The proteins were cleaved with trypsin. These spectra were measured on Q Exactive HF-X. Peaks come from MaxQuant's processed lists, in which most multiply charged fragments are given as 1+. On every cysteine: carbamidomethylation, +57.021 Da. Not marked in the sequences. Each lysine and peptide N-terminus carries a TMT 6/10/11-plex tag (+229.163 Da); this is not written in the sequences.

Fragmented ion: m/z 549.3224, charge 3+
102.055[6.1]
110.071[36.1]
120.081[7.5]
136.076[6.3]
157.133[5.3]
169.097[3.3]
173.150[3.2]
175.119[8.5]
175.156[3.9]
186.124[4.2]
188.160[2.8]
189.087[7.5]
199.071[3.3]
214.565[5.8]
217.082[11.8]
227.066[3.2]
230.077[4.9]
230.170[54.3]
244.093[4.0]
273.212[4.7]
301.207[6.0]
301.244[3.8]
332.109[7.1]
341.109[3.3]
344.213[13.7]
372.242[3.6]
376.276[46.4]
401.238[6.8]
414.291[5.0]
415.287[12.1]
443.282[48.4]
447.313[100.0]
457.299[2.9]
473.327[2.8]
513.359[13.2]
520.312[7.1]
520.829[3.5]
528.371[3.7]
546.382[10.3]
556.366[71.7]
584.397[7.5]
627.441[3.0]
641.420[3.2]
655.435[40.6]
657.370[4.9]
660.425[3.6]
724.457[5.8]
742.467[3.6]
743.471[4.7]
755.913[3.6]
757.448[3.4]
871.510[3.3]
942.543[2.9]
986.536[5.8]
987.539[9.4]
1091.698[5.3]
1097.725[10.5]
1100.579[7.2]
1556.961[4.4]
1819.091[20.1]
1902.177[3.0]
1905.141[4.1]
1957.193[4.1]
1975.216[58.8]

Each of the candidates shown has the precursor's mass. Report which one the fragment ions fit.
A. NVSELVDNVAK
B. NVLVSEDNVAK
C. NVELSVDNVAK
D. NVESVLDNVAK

NVLVSEDNVAK, choice B. How many b and y ions does each candidate match? 9 for A, 12 for B, 9 for C and 9 for D.

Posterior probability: 0.99
Peak annotations: imm E = 102.06, internal SE-CO = 189.09, internal SE-H2O = 199.07, internal SE = 217.08, internal DN = 230.08, cleaved tag = 230.17, internal SED = 332.11, b1 = 344.21, y1 = 376.28, a2 = 415.29, b2 = 443.28, y2 = 447.31, a3 = 528.37, y3 = 546.38, b3 = 556.37, a4 = 627.44, b4 = 655.44, y4 = 660.43, b5-H2O = 724.46, b5 = 742.47, y5-H2O = 757.45, b6 = 871.51, b7 = 986.54, b8 = 1100.58